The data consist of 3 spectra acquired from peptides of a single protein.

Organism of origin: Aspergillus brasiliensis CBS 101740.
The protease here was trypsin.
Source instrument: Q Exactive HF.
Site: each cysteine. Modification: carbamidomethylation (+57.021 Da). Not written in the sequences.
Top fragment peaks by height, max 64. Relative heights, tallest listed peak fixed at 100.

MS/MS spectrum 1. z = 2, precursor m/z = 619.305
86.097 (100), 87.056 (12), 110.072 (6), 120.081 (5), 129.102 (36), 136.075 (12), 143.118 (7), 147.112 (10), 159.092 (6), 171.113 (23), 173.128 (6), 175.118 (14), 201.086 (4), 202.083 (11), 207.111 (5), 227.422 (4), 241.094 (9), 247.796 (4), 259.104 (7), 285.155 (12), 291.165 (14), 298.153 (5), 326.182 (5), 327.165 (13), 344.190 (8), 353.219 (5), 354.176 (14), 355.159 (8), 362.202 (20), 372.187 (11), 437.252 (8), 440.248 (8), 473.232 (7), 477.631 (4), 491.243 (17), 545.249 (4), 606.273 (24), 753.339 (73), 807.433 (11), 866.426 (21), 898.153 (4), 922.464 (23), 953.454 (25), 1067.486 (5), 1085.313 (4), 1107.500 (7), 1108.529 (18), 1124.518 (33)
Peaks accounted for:
147.11 → y1
291.17 → y3
362.20 → y4
491.24 → y5
606.27 → y6
753.34 → y7
866.43 → y8
953.45 → y9
1124.52 → y11
171.11 → b2
285.16 → b3
372.19 → b4
129.10 → y1-H2O
344.19 → y4-H2O
473.23 → y5-H2O
1107.50 → y11-NH3
354.18 → b4-H2O
355.16 → b4-NH3
143.12 → a2
201.09 → internal EA
202.08 → internal NS
241.09 → internal GNS-H2O
259.10 → internal GNS
86.10 → imm. L/I
87.06 → imm. N
120.08 → imm. F
Peptide: IGNSLFDEAGSK
Confidence: near certain

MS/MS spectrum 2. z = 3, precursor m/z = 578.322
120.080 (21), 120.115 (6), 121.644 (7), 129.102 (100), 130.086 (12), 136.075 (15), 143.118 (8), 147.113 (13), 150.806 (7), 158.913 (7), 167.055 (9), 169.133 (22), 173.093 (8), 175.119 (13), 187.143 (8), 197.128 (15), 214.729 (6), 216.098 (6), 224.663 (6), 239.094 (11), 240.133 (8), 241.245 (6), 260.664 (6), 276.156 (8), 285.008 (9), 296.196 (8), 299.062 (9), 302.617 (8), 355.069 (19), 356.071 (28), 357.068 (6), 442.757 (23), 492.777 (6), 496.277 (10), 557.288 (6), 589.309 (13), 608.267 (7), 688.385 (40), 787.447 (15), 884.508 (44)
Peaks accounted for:
147.11 → y1
276.16 → y2
589.31 → y5
688.39 → y6
787.45 → y7
884.51 → y8
442.76 → y8++
608.27 → b5
129.10 → y1-H2O
130.09 → y1-NH3
296.20 → internal PVV
496.28 → internal PVVAE
136.08 → imm. Y
Peptide: NDKYSLKPVVAELEK
Confidence: near certain

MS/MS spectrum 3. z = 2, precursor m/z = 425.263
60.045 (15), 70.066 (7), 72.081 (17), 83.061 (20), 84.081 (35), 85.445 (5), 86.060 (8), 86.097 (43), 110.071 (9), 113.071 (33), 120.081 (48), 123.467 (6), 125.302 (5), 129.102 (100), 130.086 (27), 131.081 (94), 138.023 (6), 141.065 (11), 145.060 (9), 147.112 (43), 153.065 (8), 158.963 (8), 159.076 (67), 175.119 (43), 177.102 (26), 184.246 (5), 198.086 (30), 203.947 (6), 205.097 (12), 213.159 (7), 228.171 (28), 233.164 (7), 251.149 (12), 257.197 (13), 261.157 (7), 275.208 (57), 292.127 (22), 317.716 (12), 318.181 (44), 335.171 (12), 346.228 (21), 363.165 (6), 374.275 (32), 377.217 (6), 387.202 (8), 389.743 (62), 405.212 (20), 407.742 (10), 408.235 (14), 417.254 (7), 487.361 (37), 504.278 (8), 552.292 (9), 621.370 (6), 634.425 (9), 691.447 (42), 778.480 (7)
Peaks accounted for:
147.11 → y1
275.21 → y2
374.28 → y3
487.36 → y4
634.43 → y5
317.72 → y5++
691.45 → y6
346.23 → y6++
778.48 → y7
389.74 → y7++
159.08 → b2
363.17 → b4
129.10 → y1-H2O
130.09 → y1-NH3
257.20 → y2-H2O
141.07 → b2-H2O
198.09 → b3-H2O
131.08 → a2
335.17 → a4
145.06 → internal SG
177.10 → internal GF-CO
205.10 → internal GF
213.16 → internal LV
228.17 → internal VK
233.16 → internal FL-CO
261.16 → internal FL
292.13 → internal SGF
318.18 → internal GFL
405.21 → internal SGFL
60.05 → imm. S
72.08 → imm. V
84.08 → imm. K-NH3
86.10 → imm. L/I
120.08 → imm. F
Peptide: ASGFLVKK
Confidence: near certain

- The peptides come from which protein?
  Phosphoglycerate kinase (ASPBRDRAFT_121608, A0A1L9UQT3).

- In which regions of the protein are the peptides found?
  NDKYSLKPVVAELEK (73-87), ASGFLVKK (185-192), IGNSLFDEAGSK (253-264).

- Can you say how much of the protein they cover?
  The protein has 417 residues and they cover 35 of them (8%).